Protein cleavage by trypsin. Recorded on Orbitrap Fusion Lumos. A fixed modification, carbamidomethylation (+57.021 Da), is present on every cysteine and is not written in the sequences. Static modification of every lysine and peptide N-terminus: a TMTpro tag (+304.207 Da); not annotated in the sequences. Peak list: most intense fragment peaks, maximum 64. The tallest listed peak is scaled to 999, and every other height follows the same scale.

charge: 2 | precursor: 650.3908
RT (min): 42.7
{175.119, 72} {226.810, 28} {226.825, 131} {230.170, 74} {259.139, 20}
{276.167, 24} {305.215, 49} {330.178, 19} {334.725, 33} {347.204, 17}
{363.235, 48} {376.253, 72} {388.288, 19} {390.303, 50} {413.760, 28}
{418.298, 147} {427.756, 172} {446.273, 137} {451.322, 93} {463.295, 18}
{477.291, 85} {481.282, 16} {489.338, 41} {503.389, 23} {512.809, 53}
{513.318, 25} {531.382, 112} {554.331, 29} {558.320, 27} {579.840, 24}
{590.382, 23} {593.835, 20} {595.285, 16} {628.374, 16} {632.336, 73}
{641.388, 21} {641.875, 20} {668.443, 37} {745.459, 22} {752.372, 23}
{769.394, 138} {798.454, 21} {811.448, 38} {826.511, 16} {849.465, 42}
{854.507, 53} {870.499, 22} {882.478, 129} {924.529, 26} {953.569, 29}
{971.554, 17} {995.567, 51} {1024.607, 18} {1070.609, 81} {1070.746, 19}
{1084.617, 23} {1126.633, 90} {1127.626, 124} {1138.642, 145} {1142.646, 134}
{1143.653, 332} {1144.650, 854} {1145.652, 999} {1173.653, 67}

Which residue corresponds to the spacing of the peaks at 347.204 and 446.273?
The match is valine (V): gap 99.069, residue mass 99.068.

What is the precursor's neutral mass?
M = (m/z − 1.00728) × 2 = 1298.767 Da.

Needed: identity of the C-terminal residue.
R, that is, arginine.

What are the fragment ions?
175.119 y1 +R | 276.167 y2 +T | 347.204 y3 +A | 446.273 y4 +V | 632.336 y6 +GQ[+0.9840] | 769.394 y7 +H | 882.478 y8 +I | 418.298 b1 +L | 531.382 b2 +I | 668.443 b3 +H | 363.235 b4(2+) +G | 854.507 b5 +Q[+0.9840] | 427.756 b5(2+) | 953.569 b6 +V | 477.291 b6(2+) | 1024.607 b7 +A | 512.809 b7(2+) | 259.139 y2-NH3 | 330.178 y3-NH3 | 752.372 y7-NH3 | 554.331 b8-H2O(2+) | 390.303 a1 | 503.389 a2 | 826.511 a5 | 641.388 parent-H2O(2+) | 641.875 parent-NH3(2+) | 305.215 cleaved tag

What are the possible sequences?
#1 LIHGQ[+0.9840]VATR, probability 99%

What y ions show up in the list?
y1, y2, y3, y4, y6, y7 and y8.

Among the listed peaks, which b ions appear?
b1, b2, b3, b4, b5, b6 and b7.